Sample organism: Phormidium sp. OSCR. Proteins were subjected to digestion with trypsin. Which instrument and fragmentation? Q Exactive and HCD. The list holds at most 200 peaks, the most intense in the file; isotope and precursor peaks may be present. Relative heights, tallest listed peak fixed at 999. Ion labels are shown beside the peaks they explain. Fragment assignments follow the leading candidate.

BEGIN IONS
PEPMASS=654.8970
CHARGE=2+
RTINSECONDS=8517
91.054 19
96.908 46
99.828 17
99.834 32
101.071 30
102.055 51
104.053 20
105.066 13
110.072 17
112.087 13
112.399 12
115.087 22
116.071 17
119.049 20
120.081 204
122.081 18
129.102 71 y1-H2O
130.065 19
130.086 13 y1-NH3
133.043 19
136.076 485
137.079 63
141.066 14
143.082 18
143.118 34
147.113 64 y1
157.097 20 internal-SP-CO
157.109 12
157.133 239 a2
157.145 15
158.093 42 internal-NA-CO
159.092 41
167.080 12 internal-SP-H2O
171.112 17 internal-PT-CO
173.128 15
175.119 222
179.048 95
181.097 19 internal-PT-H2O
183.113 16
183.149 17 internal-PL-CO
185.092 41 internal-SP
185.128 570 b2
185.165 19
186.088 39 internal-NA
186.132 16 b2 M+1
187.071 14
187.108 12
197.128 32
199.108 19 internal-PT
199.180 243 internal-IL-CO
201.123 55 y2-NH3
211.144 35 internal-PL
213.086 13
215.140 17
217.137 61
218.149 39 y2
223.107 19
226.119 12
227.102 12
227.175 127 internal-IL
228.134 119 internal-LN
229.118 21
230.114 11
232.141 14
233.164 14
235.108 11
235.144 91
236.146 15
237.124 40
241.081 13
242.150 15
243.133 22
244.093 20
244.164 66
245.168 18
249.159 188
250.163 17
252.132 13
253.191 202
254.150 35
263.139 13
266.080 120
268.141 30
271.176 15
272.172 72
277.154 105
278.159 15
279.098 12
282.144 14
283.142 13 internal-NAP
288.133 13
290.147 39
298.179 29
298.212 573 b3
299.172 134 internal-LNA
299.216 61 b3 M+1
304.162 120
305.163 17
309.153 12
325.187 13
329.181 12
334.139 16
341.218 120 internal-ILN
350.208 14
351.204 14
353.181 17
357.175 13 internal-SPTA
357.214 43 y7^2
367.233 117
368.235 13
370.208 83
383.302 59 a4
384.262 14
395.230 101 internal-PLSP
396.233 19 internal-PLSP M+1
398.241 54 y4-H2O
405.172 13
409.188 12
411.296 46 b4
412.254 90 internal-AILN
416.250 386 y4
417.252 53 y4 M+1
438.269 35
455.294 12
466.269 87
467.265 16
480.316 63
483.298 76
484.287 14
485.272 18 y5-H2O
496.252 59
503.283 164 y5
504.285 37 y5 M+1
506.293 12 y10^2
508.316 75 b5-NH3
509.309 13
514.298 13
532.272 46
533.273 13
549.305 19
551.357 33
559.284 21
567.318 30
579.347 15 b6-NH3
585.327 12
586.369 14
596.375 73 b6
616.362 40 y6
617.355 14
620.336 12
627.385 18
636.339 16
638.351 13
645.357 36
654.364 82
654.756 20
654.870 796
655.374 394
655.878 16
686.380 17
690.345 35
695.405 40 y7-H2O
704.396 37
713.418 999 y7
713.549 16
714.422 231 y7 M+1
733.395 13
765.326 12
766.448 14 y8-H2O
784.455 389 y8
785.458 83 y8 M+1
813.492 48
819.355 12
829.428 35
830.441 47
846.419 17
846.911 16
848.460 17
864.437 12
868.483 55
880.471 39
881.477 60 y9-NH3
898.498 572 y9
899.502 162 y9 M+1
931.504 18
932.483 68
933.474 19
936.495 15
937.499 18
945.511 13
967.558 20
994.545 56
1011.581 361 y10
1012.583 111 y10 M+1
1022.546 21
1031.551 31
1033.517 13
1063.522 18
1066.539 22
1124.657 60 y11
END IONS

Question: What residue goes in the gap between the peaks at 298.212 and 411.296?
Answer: Here the gap is 113.084, a match for leucine or isoleucine (L/I) with its residue mass of 113.084.

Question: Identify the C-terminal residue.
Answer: That is lysine (K).

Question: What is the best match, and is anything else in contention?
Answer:
1. LAILNAPLSPTAK 99%